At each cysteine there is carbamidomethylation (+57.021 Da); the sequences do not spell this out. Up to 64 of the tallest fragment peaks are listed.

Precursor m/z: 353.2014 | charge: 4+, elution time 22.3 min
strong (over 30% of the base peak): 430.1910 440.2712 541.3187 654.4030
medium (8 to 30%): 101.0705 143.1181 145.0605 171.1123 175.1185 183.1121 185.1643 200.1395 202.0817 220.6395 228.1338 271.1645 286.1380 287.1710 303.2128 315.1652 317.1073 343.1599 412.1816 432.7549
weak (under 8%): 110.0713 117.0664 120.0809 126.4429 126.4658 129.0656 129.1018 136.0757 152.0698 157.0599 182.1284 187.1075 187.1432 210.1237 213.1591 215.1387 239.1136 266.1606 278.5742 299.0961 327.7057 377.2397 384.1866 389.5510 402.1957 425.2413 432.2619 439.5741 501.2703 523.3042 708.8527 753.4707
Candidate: SGGLDVQVITHKR
Conf.: 0.99
Mods: none
Chemical formula: C60H104N20O19
Mass error: -1.5 ppm
Share of listed intensity explained: 87%
Bond coverage: 10 of 12
From protein: Actin-related protein 3 (SMACR_02441, A0A8S8ZND9)
Protein positions: 379-391
Organism: Sordaria macrospora
Observed mass: 1408.776 Da
Order not shown by the fragments: S1-G2, V6-Q7
Annotation: immonium Q at 101.0705, immonium H at 110.0713, a2 at 117.0664, int. GL-CO at 143.1181, b2 at 145.0605, int. GL at 171.1123, y1 at 175.1185, int. VI-CO at 185.1643, int. IT-CO at 187.1432, int. VQ-CO at 200.1395, b3 at 202.0817, int. VI at 213.1591, int. IT at 215.1387, y3^2+ at 220.6395, int. VQ at 228.1338, int. TH at 239.1136, int. HK at 266.1606, y4^2+ at 271.1645, int. GLD at 286.1380, a4 at 287.1710, y2 at 303.2128, b4 at 315.1652, y5^2+ at 327.7057, int. DVQ at 343.1599, y6^2+ at 377.2397, a5 at 402.1957, b5-H2O at 412.1816, b5 at 430.1910, y7-H2O^2+ at 432.2619, y7-NH3^2+ at 432.7549, y3 at 440.2712, y4-H2O at 523.3042, y4 at 541.3187, y5 at 654.4030, y6 at 753.4707

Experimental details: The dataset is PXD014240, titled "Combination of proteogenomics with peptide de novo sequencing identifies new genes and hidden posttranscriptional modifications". In terms of species, the sample is from Sordaria macrospora. Digestion was done with trypsin.